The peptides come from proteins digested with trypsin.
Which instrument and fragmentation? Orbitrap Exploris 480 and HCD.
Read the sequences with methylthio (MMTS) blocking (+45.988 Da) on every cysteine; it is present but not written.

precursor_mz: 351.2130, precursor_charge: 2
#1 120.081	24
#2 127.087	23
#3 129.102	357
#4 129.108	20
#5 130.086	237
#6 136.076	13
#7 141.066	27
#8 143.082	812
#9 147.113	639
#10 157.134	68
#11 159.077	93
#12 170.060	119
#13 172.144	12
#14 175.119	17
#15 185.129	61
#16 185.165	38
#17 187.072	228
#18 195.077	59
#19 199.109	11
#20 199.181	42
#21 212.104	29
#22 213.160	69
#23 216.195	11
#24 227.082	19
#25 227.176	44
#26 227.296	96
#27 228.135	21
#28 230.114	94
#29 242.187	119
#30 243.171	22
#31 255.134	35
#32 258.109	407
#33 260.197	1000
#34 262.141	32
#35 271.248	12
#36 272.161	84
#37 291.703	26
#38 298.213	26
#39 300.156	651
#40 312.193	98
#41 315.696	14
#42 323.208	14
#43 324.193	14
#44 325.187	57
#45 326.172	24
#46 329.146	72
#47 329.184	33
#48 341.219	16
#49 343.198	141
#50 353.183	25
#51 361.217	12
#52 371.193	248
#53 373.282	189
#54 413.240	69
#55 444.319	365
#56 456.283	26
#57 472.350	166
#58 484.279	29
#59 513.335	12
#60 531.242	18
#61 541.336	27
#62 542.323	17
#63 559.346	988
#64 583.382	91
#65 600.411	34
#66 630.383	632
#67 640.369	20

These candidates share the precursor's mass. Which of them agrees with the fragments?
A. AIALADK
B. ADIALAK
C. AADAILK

Option C: AADAILK.

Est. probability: 0.98
Peak assignments: {"147.113": "y1 +K", "260.197": "y2 +L", "373.282": "y3 +I", "444.319": "y4 +A", "559.346": "y5 +D", "630.383": "y6 +A", "315.696": "y6(2+)", "143.082": "b2 +AA", "258.109": "b3 +D", "329.146": "b4 +A", "129.102": "y1-H2O", "130.086": "y1-NH3", "242.187": "y2-H2O", "243.171": "y2-NH3", "541.336": "y5-H2O", "542.323": "y5-NH3", "230.114": "a3", "157.134": "AI-CO internal", "159.077": "AD-CO internal", "185.129": "AI internal", "187.072": "AD internal", "199.181": "IL-CO internal", "227.176": "IL internal", "298.213": "AIL internal", "300.156": "DAI internal", "371.193": "ADAI internal", "413.240": "DAIL internal"}